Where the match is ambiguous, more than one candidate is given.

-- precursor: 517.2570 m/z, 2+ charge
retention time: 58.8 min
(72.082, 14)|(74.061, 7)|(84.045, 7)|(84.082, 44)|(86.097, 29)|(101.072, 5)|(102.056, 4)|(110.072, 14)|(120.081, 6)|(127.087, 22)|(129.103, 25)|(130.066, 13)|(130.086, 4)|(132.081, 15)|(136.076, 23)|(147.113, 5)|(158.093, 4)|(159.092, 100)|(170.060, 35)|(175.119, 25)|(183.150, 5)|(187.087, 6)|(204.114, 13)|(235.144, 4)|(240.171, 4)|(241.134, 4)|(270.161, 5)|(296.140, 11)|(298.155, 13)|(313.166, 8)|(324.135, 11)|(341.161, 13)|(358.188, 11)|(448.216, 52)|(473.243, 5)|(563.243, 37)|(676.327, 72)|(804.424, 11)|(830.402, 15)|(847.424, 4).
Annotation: y1 at 175.119 | y4 at 448.216 | y5 at 563.243 | y6 at 676.327 | y7 at 847.424 | b2 at 358.188 | y1-NH3 at 158.093 | y7-NH3 at 830.402 | b2-NH3 at 341.161 | immonium E-H2O at 84.045 | immonium L/I at 86.097 | immonium E at 102.056 | immonium W at 159.092
ID: WK(carb)IDGSER (confidence 85%)
Calculated monoisotopic mass: 1032.4989 Da; Mass error: +0.6 ppm; Matched intensity: 53%; Backbone bonds with an ion: 5 of 7; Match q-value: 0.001; Order not shown by the fragments: G5-E7

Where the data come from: Enzymatic digestion was performed using trypsin. Instrument = Q Exactive HF; fragmentation = HCD.